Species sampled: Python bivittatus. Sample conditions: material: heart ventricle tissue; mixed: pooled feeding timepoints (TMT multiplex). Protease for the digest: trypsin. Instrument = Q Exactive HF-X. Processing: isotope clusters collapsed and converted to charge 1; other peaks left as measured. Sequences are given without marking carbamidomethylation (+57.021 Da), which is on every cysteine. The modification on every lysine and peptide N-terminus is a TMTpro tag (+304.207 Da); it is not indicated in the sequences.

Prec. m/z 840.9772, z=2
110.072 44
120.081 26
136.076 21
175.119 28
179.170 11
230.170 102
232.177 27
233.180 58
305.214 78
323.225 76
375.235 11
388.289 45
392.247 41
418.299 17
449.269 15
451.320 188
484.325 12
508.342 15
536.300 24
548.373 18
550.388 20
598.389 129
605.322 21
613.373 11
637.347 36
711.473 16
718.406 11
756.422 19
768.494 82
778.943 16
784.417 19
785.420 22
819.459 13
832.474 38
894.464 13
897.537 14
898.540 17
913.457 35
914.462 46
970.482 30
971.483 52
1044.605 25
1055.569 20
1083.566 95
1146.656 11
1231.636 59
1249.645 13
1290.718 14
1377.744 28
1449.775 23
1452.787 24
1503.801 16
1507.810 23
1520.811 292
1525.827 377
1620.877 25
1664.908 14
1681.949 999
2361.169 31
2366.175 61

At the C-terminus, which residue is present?
Lysine, written K.

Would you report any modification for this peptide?
The answer is no.

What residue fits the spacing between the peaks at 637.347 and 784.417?
A gap of 147.070 fits phenylalanine (F), residue mass 147.068.

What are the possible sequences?
SGSTFEGIFK
Conf.: firm

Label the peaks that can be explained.
* 451.320 = y1
* 598.389 = y2
* 711.473 = y3
* 768.494 = y4
* 897.537 = y5
* 1044.605 = y6
* 392.247 = b1
* 449.269 = b2
* 536.300 = b3
* 637.347 = b4
* 784.417 = b5
* 913.457 = b6
* 970.482 = b7
* 1083.566 = b8
* 756.422 = a5
* 1055.569 = a8
* 120.081 = Imm-F
* 305.214 = cleaved tag

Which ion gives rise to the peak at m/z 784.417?
mz=784.417; ion=b5; description=the first 5 residues (SGSTF), charge 1+

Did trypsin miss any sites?
Count: 0.